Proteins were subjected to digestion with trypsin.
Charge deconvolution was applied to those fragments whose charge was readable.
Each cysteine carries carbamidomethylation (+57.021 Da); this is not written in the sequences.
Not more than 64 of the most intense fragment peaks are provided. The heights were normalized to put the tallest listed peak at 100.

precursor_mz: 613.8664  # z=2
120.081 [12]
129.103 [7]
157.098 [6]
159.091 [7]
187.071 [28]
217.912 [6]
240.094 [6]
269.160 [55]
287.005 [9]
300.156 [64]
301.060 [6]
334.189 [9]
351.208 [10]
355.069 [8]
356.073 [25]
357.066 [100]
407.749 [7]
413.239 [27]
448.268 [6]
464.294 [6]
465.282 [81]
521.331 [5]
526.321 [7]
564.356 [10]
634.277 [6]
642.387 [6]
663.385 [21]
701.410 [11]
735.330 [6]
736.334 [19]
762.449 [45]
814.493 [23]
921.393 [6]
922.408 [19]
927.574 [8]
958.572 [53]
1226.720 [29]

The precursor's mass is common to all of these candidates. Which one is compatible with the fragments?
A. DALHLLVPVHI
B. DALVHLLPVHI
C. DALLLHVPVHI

Which one? C, DALLLHVPVHI. How many b and y ions does each candidate match? 10 for A, 8 for B and 16 for C.

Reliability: near certain, 99%
Ions assigned: 187.071 b2, 269.160 y2, 300.156 b3, 334.189 int(HVP), 351.208 y6^2+, 407.749 y7^2+, 413.239 b4, 464.294 y8^2+, 465.282 y4, 526.321 b5, 564.356 y5, 663.385 b6, 701.410 y6, 762.449 b7, 814.493 y7, 927.574 y8, 958.572 b9, 1226.720 p